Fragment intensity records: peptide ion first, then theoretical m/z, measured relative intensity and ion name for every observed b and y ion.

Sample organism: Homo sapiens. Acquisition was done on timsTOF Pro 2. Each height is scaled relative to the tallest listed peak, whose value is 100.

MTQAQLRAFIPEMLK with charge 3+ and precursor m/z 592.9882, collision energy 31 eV
233.095 (29) b(2)
391.237 (23) y(3)
415.221 (39) b(7)(2+)
432.191 (7) b(4)
609.357 (24) y(10)(2+)
617.333 (33) y(5)
673.387 (34) y(11)(2+)
693.864 (36) b(12)(2+)
708.905 (35) y(12)(2+)
730.417 (14) y(6)
772.935 (100) y(13)(2+)
823.458 (42) y(14)(2+)
829.435 (38) b(7)
877.485 (21) y(7)
900.472 (15) b(8)
948.522 (13) y(8)
1160.625 (17) b(10)
1257.677 (26) b(11)

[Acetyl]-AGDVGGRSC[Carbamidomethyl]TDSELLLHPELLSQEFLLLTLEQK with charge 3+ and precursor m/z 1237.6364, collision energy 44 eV
844.514 (20) y(7)
905.923 (97) b(17)(2+)
951.035 (74) y(16)(2+)
957.598 (42) y(8)
1019.565 (65) y(17)(2+)
1118.453 (46) b(11)
1132.649 (84) y(19)(2+)
1239.600 (83) b(23)(2+)
1297.228 (100) y(22)(2+)
1334.528 (20) b(13)
1547.282 (33) b(28)(2+)

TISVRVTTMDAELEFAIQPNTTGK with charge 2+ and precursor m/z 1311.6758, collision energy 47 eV
557.341 (100) b(5)
617.325 (64) y(6)
745.384 (96) y(7)
929.505 (70) y(9)
1104.572 (46) b(10)
1318.700 (40) y(12)
1518.780 (98) y(14)

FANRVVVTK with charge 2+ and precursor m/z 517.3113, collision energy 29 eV
248.160 (16) y(2)
347.229 (11) y(3)
446.297 (7) y(4)
489.257 (10) b(4)
545.366 (9) y(5)
588.325 (17) b(5)
687.394 (56) b(6)
701.467 (3) y(6)
786.462 (100) b(7)
815.510 (14) y(7)
886.547 (5) y(8)
887.510 (25) b(8)

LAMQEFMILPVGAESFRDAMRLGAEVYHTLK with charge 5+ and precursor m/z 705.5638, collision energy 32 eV
260.197 (86) y(2)
361.245 (82) y(3)
380.721 (87) y(6)(2+)
573.270 (45) b(5)
661.367 (91) y(5)
720.339 (61) b(6)
744.903 (100) y(13)(2+)
851.379 (64) b(7)
960.515 (59) y(8)
964.463 (72) b(8)
1126.068 (80) y(20)(2+)
1224.129 (70) y(22)(2+)

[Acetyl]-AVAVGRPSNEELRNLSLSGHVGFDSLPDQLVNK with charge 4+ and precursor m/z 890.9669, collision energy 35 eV
261.156 (73) y(2)
601.367 (73) y(5)
716.378 (66) y(13)(2+)
813.418 (27) y(15)(2+)
813.446 (35) y(7)
894.479 (48) b(9)
1013.534 (100) y(19)(2+)
1013.563 (47) y(9)
1065.556 (79) b(20)(2+)
1128.589 (23) y(10)
1152.564 (56) b(11)
1275.658 (37) y(11)
1332.679 (24) y(12)
1431.748 (23) y(13)

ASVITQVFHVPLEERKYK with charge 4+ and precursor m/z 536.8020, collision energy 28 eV
371.229 (60) b(4)
472.277 (81) b(5)
711.393 (100) b(13)(2+)
723.399 (66) y(11)(2+)
723.415 (23) y(5)
772.933 (77) y(12)(2+)
836.962 (96) y(13)(2+)
852.457 (46) y(6)
887.486 (65) y(14)(2+)
1062.594 (14) y(8)

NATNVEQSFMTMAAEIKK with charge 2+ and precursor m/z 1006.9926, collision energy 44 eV
275.208 (36) y(2)
287.135 (83) b(3)
388.292 (60) y(3)
401.178 (83) b(4)
500.246 (89) b(5)
588.372 (51) y(5)
629.289 (100) b(6)
659.409 (59) y(6)
790.449 (65) y(7)
891.497 (52) y(8)
1022.537 (83) y(9)
1122.488 (40) b(10)
1169.606 (84) y(10)
1223.536 (63) b(11)
1256.638 (48) y(11)
1384.696 (40) y(12)
1496.651 (38) b(14)
1513.739 (17) y(13)

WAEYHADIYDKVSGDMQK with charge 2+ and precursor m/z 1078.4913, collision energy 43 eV
550.230 (73) b(4)
687.289 (99) b(5)
764.361 (100) y(7)
892.456 (75) y(8)
986.437 (21) b(8)
1007.483 (99) y(9)
1283.630 (79) y(11)